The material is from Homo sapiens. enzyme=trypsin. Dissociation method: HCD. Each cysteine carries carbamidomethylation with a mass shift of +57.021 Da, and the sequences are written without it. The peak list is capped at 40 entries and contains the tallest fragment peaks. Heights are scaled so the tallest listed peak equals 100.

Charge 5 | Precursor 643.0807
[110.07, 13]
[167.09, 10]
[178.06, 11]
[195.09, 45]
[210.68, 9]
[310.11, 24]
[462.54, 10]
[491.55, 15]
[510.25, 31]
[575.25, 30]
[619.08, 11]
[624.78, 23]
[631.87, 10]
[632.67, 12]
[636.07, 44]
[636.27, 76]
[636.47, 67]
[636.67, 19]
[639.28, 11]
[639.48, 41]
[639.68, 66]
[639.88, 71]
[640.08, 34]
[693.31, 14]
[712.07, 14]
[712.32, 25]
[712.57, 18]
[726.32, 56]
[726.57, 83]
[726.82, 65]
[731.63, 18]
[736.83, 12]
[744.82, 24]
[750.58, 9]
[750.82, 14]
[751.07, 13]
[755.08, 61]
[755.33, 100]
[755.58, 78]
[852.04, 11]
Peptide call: GHDGPGHGGGGHRGHDGGHSHGGDMSNRPVCR [90%]
PTMs: only the fixed ones; Calculated mass: 3210.3578 Da; Protein: Serine/threonine-protein phosphatase 1 regulatory subunit 10 (PPP1R10, Q96QC0); Position in protein: 882-913; Protein's organism: Homo sapiens; Order not shown by the fragments: G1-H2, G4-H7, G8-D16, G17-H19, G22-D24, M25-R32
Peak identities: y8^2+ (510.25) | y11^2+ (624.78) | y12^2+ (693.31) | y12^3+ (462.54) | y13^2+ (736.83) | y13^3+ (491.55) | y16^3+ (575.25) | y25^3+ (852.04) | b2 (195.09) | b3 (310.11) | b16^2+ (744.82) | b24^3+ (731.63) | a2 (167.09) | precursor-H2O^5+ (639.48) | precursor-NH3^5+ (639.68) | immonium H (110.07) | precursor-NH3^5+ isotope (639.88) | precursor-NH3^5+ 2nd isotope (640.08)